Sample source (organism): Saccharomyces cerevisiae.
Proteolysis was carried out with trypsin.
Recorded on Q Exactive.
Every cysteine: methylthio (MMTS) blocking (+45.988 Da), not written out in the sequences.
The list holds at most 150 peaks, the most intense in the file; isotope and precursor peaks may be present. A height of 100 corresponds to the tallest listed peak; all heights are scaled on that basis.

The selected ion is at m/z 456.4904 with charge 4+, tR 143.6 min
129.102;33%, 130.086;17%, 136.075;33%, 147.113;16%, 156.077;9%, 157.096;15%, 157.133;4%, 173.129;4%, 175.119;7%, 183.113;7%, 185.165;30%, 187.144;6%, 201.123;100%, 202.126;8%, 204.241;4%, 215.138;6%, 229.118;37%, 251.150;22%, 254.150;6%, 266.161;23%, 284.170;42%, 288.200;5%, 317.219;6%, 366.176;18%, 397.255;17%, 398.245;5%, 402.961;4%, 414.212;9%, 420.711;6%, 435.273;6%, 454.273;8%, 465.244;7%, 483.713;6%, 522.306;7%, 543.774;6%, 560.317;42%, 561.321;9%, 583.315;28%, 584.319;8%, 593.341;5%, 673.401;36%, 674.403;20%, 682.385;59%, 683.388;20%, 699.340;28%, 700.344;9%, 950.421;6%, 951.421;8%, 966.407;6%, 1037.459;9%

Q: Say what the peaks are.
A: y1-H2O at 129.102; y1-NH3 at 130.086; imm(Y) at 136.075; y1 at 147.113; a2 at 157.096; y2-H2O at 266.161; y2 at 284.170; y3 at 397.255; internal YLH at 414.212; b8++ at 483.713; y4 at 560.317; y4 M+1 at 561.321; y5 at 673.401; y5 M+1 at 674.403; b8 at 966.407; b9 at 1037.459

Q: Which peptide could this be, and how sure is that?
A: SPDKEFFDAILYLHK
Certainty: 99%